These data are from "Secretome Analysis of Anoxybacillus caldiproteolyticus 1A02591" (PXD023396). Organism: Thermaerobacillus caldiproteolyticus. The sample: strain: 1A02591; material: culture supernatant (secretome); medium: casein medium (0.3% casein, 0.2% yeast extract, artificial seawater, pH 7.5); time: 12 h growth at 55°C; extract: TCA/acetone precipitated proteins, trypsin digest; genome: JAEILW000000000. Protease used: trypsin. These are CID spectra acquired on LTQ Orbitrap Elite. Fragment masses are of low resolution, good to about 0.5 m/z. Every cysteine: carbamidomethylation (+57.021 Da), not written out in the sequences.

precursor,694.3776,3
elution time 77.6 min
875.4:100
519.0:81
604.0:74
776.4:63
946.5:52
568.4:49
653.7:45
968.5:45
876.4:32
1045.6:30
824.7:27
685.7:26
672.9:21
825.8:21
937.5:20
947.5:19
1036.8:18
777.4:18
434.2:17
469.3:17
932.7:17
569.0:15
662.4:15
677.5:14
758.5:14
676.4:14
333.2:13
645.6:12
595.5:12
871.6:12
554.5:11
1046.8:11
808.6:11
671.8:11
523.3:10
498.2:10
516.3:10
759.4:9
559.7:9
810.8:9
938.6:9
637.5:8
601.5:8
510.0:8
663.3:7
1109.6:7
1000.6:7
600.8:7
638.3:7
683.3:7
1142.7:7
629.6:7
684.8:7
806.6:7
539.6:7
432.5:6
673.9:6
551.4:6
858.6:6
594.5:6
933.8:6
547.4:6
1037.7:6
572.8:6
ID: AALKNPNVEVVAVNDLTDAK [almost certain, 99%]
Modifications: none | Chemical formula: C90H153N25O31 | Theoretical neutral mass: 2080.1164 Da | Precursor mass error: -2.6 ppm | Explained intensity: 68% | Bonds covered: 13 of 19 | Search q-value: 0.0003 | Species: Thermaerobacillus caldiproteolyticus | Order not shown by the fragments: A1-N5, P6-V8
Marked peaks: 333.2 -> y3; 434.2 -> y4; 469.3 -> b9^2+; 498.2 -> b5; 519.0 -> b10^2+; 523.3 -> y10^2+; 547.4 -> y5; 568.4 -> b11^2+; 572.8 -> y11^2+; 604.0 -> b12^2+; 637.5 -> y12^2+; 653.7 -> b13^2+; 662.4 -> y6; 663.3 -> y6 iso1; 776.4 -> y7; 777.4 -> y7 iso1; 808.6 -> b8; 824.7 -> b16^2+; 875.4 -> y8; 876.4 -> y8 iso1; 932.7 -> b18^2+; 937.5 -> b9; 938.6 -> b9 iso1; 946.5 -> y9; 947.5 -> y9 iso1; 968.5 -> b19^2+; 1045.6 -> y10